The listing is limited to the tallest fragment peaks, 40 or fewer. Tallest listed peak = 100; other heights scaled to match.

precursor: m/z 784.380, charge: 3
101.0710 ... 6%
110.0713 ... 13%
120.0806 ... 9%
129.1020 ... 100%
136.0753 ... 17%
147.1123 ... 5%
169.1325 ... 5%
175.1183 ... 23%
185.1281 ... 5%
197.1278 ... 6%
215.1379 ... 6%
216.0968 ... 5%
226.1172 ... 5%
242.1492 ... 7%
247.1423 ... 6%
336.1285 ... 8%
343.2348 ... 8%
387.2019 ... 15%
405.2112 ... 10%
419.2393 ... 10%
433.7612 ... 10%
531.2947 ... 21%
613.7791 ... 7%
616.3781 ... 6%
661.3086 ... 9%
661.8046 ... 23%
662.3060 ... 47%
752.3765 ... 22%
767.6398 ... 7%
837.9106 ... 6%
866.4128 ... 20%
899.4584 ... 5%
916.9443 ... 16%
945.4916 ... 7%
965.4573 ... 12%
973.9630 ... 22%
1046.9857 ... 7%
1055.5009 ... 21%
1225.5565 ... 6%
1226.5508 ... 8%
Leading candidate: [+42.0106]-AKYNTGGNPTEDVSVNSRPFR
Estimated confidence: fairly confident, 90%
PTMs: acetylation on the N-terminus | Theoretical neutral mass: 2350.1302 Da | Backbone bonds with an ion: 9 of 20 | Protein match: FYN-binding protein 1 (FYB1, O15117) | Position in protein: 2-22 | Species: Homo sapiens | Residues whose order the peaks leave open: A1-K2, G7-N8, P9-D12, V13-R18, P19-F20
Peak identities:
101.0710 ... 6% "none"
110.0713 ... 13% "none"
120.0806 ... 9% "immonium F"
129.1020 ... 100% "none"
136.0753 ... 17% "immonium Y"
147.1123 ... 5% "none"
169.1325 ... 5% "none"
175.1183 ... 23% "y1"
185.1281 ... 5% "none"
197.1278 ... 6% "none"
215.1379 ... 6% "none"
216.0968 ... 5% "int NT"
226.1172 ... 5% "none"
242.1492 ... 7% "b2"
247.1423 ... 6% "none"
336.1285 ... 8% "none"
343.2348 ... 8% "none"
387.2019 ... 15% "b3-H2O"
405.2112 ... 10% "b3"
419.2393 ... 10% "y3"
433.7612 ... 10% "none"
531.2947 ... 21% "y9++"
613.7791 ... 7% "none"
616.3781 ... 6% "none"
661.3086 ... 9% "none"
661.8046 ... 23% "none"
662.3060 ... 47% "none"
752.3765 ... 22% "y13++"
767.6398 ... 7% "none"
837.9106 ... 6% "y15++"
866.4128 ... 20% "y16++"
899.4584 ... 5% "none"
916.9443 ... 16% "y17++"
945.4916 ... 7% "y8-NH3"
965.4573 ... 12% "y18-NH3++"
973.9630 ... 22% "y18++"
1046.9857 ... 7% "y19-NH3++"
1055.5009 ... 21% "y19++"
1225.5565 ... 6% "none"
1226.5508 ... 8% "none"

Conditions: The sample comes from Homo sapiens. Recorded for this sample: material: peripheral blood mononuclear cells; treatment: inflammatory stimulation plus dexamethasone; extract: nuclear proteins; method: Q Exactive LC-MS/MS. Digestion was done with trypsin. MS/MS fragmentation: HCD.